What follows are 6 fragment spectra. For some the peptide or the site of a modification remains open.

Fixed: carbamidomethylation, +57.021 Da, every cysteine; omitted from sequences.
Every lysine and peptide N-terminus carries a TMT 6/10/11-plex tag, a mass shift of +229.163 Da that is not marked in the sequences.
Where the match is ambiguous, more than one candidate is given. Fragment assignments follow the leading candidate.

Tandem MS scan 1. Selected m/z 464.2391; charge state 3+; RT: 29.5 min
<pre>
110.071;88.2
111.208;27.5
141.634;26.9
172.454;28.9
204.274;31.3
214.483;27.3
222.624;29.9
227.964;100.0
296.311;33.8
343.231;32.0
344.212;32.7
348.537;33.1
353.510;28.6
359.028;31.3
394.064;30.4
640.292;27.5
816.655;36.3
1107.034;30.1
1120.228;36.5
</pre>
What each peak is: none
Top hit: no peptide assigned

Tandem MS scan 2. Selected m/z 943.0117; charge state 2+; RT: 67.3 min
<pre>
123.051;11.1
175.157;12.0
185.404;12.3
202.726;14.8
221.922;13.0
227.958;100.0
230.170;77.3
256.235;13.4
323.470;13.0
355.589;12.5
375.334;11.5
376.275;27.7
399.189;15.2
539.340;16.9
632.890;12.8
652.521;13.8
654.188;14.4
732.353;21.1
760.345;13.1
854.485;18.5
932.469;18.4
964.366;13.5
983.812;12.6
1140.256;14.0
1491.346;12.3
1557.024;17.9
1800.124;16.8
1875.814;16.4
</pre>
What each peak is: 376.275 (y1), 539.340 (y2), 854.485 (y5), 732.353 (b4), 932.469 (b6), 230.170 (tag ion)
Top hit: VNCELSVSVEYK
How sure: 0.90

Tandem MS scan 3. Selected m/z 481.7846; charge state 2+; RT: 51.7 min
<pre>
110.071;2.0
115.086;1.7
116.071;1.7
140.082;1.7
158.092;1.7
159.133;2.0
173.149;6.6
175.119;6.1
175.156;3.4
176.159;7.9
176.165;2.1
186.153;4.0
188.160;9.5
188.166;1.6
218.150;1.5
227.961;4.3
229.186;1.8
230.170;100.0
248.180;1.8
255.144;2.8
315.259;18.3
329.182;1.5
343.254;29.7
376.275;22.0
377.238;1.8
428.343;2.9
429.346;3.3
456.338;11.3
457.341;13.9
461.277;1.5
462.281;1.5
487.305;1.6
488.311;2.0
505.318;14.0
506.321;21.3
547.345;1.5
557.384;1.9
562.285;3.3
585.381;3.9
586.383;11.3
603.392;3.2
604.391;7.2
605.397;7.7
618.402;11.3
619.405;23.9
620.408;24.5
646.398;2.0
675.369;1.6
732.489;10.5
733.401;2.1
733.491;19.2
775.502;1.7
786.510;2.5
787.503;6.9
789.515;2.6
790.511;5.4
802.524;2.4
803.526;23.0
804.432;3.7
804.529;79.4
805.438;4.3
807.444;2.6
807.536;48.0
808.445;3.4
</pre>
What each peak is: none
Top hit: not identified

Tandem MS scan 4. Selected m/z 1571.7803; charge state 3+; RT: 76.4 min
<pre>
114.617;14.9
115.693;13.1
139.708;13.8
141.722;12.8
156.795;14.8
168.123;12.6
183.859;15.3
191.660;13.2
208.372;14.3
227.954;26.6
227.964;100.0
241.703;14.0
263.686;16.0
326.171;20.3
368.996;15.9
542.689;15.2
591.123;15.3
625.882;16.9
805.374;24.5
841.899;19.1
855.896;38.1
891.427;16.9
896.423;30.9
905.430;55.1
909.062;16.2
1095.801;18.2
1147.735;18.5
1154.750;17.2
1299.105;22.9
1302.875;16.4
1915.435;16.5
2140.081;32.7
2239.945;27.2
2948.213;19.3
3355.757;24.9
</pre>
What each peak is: none
Top hit: unidentified

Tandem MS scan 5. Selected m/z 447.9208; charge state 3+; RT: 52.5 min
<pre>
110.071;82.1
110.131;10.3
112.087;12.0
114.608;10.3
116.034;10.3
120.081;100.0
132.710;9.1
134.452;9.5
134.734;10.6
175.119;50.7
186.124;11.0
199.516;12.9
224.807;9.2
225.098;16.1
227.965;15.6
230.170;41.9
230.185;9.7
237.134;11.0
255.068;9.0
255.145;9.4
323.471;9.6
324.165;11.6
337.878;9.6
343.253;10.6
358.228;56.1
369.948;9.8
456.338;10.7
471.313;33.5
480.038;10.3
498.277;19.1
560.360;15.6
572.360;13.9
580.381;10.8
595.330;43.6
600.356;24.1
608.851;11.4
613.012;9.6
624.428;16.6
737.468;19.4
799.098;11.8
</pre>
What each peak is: 175.119 (y1), 498.277 (y4), 595.330 (y5), 358.228 (b1), 471.313 (b2), 600.356 (b3), 572.360 (a3), 225.098 (internal-SH), 237.134 (internal-HV), 324.165 (internal-SHV), 110.071 (immonium H), 112.087 (immonium R-17), 120.081 (immonium F), 230.170 (tag ion)
Top hit: QLEFPSHVR
How sure: 0.90

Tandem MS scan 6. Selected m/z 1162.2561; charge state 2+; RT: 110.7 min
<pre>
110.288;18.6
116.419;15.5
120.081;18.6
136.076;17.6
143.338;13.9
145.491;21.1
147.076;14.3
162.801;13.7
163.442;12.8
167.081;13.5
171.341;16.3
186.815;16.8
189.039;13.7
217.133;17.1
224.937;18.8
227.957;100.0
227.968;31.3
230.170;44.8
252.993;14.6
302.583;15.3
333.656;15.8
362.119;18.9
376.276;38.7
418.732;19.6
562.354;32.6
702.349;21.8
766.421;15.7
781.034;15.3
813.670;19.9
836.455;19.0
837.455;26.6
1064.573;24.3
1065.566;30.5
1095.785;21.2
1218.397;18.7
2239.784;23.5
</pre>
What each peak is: none
Top hit: unidentified

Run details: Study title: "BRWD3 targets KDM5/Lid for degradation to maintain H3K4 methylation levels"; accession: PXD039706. Material from Drosophila melanogaster was analysed. Conditions of this sample: material: embryos; time: 18-24 h after egg laying; extract: anti-HA immunoprecipitation; mixed conditions: BRWD3-HA IP and Oregon-R control IP, 3 replicates each. Proteins were proteolysed with trypsin. Measured on Orbitrap Fusion (HCD).